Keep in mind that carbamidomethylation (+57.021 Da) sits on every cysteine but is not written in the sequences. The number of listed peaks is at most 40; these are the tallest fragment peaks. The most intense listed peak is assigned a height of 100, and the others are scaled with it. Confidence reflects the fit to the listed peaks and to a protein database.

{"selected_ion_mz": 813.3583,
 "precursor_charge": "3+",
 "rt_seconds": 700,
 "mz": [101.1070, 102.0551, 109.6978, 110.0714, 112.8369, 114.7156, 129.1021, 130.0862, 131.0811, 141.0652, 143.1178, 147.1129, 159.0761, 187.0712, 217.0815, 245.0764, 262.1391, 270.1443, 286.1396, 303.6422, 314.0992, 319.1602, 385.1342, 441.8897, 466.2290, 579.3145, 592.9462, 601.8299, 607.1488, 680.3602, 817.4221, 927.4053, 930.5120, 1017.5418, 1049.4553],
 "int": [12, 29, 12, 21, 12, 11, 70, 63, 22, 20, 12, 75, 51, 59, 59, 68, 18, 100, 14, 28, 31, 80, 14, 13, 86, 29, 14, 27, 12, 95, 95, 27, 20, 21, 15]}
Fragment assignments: 147.1129 -> y1; 262.1391 -> y2; 319.1602 -> y3; 466.2290 -> y4; 579.3145 -> y5; 680.3602 -> y6; 817.4221 -> y7; 930.5120 -> y8; 1017.5418 -> y9; 129.1021 -> y1-H2O; 130.0862 -> y1-NH3; 131.0811 -> int. SA-CO; 141.0652 -> int. SA-H2O; 159.0761 -> int. SA; 187.0712 -> int. AD; 217.0815 -> int. ES; 245.0764 -> int. DE; 286.1396 -> int. VAD; 101.1070 -> immonium K; 102.0551 -> immonium E; 110.0714 -> immonium H
Candidate peptides:
- (+42.01)-CVADESAENCDKSLHTLFGDK	90%
Monoisotopic mass: 2437.0526 Da; Precursor mass error: +0.2 ppm; Matched intensity: 75%; Protein match: Albumin (ALB, P02768); Location: 77-97

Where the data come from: In terms of species, the sample is from Homo sapiens. Which fragmentation method? HCD.